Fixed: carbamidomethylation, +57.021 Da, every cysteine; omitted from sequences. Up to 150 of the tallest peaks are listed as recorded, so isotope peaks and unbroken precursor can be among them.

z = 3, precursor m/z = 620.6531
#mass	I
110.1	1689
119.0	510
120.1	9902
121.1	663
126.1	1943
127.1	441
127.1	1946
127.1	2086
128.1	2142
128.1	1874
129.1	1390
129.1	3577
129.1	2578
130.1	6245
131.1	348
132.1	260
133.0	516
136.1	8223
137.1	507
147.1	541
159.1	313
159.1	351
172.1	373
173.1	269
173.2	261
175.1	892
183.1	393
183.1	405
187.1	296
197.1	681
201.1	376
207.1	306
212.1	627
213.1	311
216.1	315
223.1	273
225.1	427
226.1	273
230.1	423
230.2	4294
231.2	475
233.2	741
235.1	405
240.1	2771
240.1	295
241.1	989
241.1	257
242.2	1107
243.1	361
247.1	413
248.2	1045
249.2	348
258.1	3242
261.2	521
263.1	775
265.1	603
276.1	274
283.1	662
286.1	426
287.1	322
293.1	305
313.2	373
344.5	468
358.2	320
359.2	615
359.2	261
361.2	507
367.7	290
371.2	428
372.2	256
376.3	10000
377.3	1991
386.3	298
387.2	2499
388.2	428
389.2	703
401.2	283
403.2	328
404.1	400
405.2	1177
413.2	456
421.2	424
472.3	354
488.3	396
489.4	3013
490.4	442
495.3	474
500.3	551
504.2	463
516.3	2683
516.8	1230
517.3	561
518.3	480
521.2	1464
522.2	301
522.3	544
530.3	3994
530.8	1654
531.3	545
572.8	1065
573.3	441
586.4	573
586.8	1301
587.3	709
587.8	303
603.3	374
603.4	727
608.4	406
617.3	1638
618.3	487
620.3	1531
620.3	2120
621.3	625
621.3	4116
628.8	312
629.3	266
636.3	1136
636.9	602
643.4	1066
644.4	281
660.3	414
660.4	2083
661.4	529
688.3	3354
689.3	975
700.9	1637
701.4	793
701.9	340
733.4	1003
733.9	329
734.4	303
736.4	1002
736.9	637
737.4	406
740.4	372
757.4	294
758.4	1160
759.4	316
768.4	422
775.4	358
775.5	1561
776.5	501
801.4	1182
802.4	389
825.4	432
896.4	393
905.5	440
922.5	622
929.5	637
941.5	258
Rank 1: KT(+79.97)HELTNPGIAEVTIR with an M+1 precursor [low] or KT(+79.97)HELTN(+0.98)PGIAEVTIR [very low] or KTHELT(+79.97)N(+0.98)PGIAEVTIR [very low] or GAILTTMLVS(+79.97)RNFSAAK [very low]
Protein: Guanine nucleotide-binding protein subunit beta-like protein 1 (Gnb1l, Q9EQ15) | Position in protein: 246-261 | Taxon: Mus musculus | Precursor neutral mass: 1858.937 Da (M+1 peak)
Ions assigned under the best match: 110.1 -> imm(H), 175.1 -> y1, 212.1 -> b2-H3PO4, 389.2 -> y3, 488.3 -> y4, 572.8 -> b11-H3PO4²⁺, 617.3 -> y5, 618.3 -> y5 iso1, 688.3 -> y6, 775.5 -> y14²⁺, 801.4 -> y7, 802.4 -> y7 iso1

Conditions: The sample was taken from Mus musculus. Sample conditions: strain: C57BL/6J; material: pancreatic islets. Expect fragment mass errors of up to 0.5 m/z.